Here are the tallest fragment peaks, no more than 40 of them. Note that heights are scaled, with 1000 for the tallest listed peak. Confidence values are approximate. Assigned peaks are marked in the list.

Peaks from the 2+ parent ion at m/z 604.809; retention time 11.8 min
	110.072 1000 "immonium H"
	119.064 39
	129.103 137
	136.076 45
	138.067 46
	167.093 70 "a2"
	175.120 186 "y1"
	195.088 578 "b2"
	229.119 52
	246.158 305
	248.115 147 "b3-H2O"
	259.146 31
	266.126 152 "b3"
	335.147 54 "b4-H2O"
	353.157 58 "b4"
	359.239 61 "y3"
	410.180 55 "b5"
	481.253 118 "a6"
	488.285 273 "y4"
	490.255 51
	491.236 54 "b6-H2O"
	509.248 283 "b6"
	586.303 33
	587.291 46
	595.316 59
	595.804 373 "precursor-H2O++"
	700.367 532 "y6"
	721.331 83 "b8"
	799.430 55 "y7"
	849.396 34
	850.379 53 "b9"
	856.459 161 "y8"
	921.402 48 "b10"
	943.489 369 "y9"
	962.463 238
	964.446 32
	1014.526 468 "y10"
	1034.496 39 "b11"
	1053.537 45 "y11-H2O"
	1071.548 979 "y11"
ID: HGASGVPDEAIR [99%]
Elemental formula: C50H81N17O18
Backbone bonds with an ion: 10 of 11
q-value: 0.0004
Protein match: Fructose-bisphosphate aldolase, class II (SAMN02745219_02846, A0A1M6KCB1)
Location: 208-219

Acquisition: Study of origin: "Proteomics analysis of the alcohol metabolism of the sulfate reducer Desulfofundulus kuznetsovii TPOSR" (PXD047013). Origin (species): Desulfofundulus sp. TPOSR. Sample conditions: strain: TPOSR (DSM 110707); genome: GCF_011393055.1; material: cells; treatment: methanol (20 mM) as electron donor; time: mid-exponential phase. Peptides were produced with trypsin as the protease. Acquisition details: instrument Orbitrap Exploris 480, fragmentation HCD.